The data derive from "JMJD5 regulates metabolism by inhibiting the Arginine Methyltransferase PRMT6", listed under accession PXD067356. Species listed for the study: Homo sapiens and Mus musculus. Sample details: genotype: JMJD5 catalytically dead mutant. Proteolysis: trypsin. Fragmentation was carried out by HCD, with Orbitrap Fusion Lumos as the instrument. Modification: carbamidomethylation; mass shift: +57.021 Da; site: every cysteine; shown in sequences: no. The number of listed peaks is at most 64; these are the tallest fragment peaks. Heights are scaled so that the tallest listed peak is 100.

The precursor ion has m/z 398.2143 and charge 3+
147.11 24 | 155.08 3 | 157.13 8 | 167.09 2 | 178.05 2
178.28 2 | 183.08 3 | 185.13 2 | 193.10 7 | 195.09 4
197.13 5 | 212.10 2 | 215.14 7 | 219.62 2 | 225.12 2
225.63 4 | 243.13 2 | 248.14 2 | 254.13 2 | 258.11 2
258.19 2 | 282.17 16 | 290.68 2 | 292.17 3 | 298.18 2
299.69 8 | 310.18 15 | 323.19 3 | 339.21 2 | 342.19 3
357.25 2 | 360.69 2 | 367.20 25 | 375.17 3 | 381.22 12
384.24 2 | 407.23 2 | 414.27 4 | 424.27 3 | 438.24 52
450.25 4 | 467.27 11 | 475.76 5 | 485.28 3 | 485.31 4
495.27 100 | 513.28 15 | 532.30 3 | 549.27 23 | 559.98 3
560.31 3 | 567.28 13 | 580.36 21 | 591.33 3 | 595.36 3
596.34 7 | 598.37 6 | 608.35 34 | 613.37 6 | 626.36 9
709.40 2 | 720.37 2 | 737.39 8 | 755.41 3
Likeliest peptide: ELRNLEAGYK
Confidence: secure, 99%
Not ruled out: none in contention
Modifications: none | Molecular formula: C52H85N15O17 | Monoisotopic mass: 1191.6248 Da | Error: -3.1 ppm | Cleavages seen: 8 of 9 | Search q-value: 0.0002 | Order taken from the database: R3-N4
Peak assignments: 495.27 b(4)-H2O | 438.24 y(4) | 608.35 b(5)-H2O | 367.20 y(3) | 147.11 y(1) | 549.27 y(5)-H2O | 310.18 y(2) | 513.28 b(4) | 567.28 y(5) | 381.22 b(3)-H2O | 626.36 b(5) | 737.39 b(6)-H2O | 215.14 a(2) | 598.37 a(5) | 475.76 y(8)^2 | 755.41 b(6) | 292.17 y(2)-H2O | 532.30 y(9)^2 | 485.28 a(4) | 248.14 b(4)-H2O^2 | 219.62 y(4)^2 | 243.13 b(2) | 384.24 internal LRN | 258.11 internal EAG | 225.12 b(2)-H2O